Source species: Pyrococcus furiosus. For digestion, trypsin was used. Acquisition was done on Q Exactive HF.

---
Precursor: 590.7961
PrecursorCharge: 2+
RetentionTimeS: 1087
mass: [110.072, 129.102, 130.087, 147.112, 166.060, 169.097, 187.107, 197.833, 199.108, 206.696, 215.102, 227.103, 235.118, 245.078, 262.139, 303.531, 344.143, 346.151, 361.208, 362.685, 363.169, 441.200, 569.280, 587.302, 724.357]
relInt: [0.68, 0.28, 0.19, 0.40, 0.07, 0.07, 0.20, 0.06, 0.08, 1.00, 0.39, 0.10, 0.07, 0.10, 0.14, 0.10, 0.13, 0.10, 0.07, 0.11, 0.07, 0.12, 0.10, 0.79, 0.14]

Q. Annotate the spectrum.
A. y1 +K (147.112) | y2 +D (262.139) | y3 +V (361.208) | y5 +PE (587.302) | y6 +H (724.357) | y6++ (362.685) | b2 +VD (215.102) | b3 +E (344.143) | y1-H2O (129.102) | y1-NH3 (130.087) | a2 (187.107) | int PE-CO (199.108) | int PE (227.103) | int HP (235.118) | int DE (245.078) | int PEVD (441.200) | imm. H (110.072)

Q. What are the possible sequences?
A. VDEIHPEVDK (99%)

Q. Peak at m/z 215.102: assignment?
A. Assignment for m/z 215.102: b2, i.e. the first 2 residues (VD), charge 1+.

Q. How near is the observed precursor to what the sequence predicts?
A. Computed m/z 590.7959, giving +0.4 ppm error.

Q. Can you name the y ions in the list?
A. y1, y2, y3, y5 and y6.

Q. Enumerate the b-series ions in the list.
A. b2 and b3.